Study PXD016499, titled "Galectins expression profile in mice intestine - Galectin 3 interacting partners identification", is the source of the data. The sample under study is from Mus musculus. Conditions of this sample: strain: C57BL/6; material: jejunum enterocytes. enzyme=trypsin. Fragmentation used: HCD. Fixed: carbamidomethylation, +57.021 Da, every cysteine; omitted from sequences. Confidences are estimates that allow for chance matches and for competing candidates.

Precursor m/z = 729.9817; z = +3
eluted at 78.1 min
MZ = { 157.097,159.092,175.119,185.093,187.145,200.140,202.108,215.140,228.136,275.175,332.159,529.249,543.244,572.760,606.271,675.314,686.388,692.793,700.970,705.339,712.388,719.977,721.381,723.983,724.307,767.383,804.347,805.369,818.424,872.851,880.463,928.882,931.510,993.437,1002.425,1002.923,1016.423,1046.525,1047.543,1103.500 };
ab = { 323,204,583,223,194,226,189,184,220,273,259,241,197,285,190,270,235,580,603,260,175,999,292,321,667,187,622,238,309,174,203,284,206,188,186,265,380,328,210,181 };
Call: SPFLQVFNNSPDESSYYR with a calcium ion in place of two protons (+37.947 Da) (unlocalised)
Est. probability: 0.40
Runners-up: none found
Peak assignments:
175.119  y1
675.314  y5
804.347  y6
928.882  y15(2+)
1002.425  y16(2+)
700.970  y17(3+)
185.093  b2
332.159  b3
1047.543  b9
993.437  y16-18(2+)
157.097  a2
723.983  precursor-18(3+)
724.307  precursor-17(3+)
1002.923  y16(2+)+i